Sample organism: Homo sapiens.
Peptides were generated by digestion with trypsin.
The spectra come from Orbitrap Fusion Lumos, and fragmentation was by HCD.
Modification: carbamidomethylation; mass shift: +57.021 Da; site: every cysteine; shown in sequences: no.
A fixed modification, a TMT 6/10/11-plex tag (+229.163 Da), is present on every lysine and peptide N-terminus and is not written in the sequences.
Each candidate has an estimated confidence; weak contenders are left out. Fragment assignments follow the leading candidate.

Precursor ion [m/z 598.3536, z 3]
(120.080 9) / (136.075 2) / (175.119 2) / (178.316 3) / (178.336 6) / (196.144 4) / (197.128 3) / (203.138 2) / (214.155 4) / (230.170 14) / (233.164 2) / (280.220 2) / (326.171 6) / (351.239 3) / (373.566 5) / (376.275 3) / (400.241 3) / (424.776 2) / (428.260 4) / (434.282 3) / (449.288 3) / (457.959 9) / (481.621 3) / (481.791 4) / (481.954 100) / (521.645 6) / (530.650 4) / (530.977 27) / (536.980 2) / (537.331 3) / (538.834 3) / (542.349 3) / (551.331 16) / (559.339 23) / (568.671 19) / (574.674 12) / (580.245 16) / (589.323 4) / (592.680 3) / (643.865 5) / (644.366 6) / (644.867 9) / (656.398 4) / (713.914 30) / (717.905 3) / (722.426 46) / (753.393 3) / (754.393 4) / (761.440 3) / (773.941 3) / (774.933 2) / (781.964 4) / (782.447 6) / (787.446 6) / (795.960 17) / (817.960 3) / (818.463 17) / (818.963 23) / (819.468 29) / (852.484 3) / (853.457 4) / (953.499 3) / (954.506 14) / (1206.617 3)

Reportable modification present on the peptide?
Negative.

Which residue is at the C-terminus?
Alanine (A)

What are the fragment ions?
203.138 -> y2 | 1206.617 -> y11 | 351.239 -> b3^2+ | 424.776 -> b4^2+ | 481.791 -> b5^2+ | 722.426 -> b9^2+ | 795.960 -> b10^2+ | 551.331 -> b6-NH3^2+ | 656.398 -> b8-NH3^2+ | 713.914 -> b9-NH3^2+ | 787.446 -> b10-NH3^2+ | 592.680 -> parent-NH3^3+ | 326.171 -> int. PLD | 120.080 -> imm. F | 230.170 -> cleaved tag

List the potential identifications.
KGGFNRPLDFIA
P(correct): 0.99

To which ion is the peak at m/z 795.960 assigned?
What appears at m/z 795.960 is b10^2+, namely the first 10 residues (KGGFNRPLDF), charge 2+.